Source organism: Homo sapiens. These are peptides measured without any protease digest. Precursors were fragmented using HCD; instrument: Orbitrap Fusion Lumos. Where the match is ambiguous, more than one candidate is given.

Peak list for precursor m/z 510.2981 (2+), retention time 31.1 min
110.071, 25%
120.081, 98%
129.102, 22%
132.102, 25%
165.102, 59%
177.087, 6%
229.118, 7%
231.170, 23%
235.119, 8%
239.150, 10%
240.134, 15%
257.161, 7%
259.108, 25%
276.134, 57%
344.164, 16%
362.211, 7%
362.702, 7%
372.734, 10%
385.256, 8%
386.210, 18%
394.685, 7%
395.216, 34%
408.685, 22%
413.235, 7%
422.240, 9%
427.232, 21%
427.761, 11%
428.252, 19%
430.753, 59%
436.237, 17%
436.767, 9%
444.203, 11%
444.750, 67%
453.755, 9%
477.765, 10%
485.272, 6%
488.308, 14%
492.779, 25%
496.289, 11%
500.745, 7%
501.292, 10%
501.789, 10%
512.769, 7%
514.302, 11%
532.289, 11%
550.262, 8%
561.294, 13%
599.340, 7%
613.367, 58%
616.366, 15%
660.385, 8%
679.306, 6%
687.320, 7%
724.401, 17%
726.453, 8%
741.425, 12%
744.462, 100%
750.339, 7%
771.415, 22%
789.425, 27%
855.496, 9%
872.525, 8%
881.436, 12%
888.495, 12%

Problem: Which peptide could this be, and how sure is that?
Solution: {"FQKQKEVL": "99%"}

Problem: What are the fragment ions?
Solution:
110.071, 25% ?
120.081, 98% Imm-F
129.102, 22% ?
132.102, 25% y(1)
165.102, 59% ?
177.087, 6% ?
229.118, 7% EV internal
231.170, 23% y(2)
235.119, 8% ?
239.150, 10% ?
240.134, 15% ?
257.161, 7% QK internal
259.108, 25% b(2)-NH3
276.134, 57% b(2)
344.164, 16% ?
362.211, 7% ?
362.702, 7% ?
372.734, 10% y(6)^2
385.256, 8% KQK internal
386.210, 18% b(6)-H2O^2
394.685, 7% ?
395.216, 34% b(6)^2
408.685, 22% ?
413.235, 7% ?
422.240, 9% ?
427.232, 21% ?
427.761, 11% y(7)-H2O^2
428.252, 19% y(7)-NH3^2
430.753, 59% ?
436.237, 17% b(7)-NH3^2
436.767, 9% y(7)^2
444.203, 11% ?
444.750, 67% b(7)^2
453.755, 9% ?
477.765, 10% ?
485.272, 6% QKEV internal
488.308, 14% y(4)
492.779, 25% ?
496.289, 11% ?
500.745, 7% ?
501.292, 10% p-H2O^2
501.789, 10% p-NH3^2
512.769, 7% ?
514.302, 11% KQKE internal
532.289, 11% b(4)
550.262, 8% ?
561.294, 13% ?
599.340, 7% y(5)-NH3
613.367, 58% ?
616.366, 15% y(5)
660.385, 8% b(5)
679.306, 6% ?
687.320, 7% ?
724.401, 17% ?
726.453, 8% y(6)-H2O
741.425, 12% ?
744.462, 100% y(6)
750.339, 7% ?
771.415, 22% b(6)-H2O
789.425, 27% b(6)
855.496, 9% y(7)-NH3
872.525, 8% y(7)
881.436, 12% ?
888.495, 12% b(7)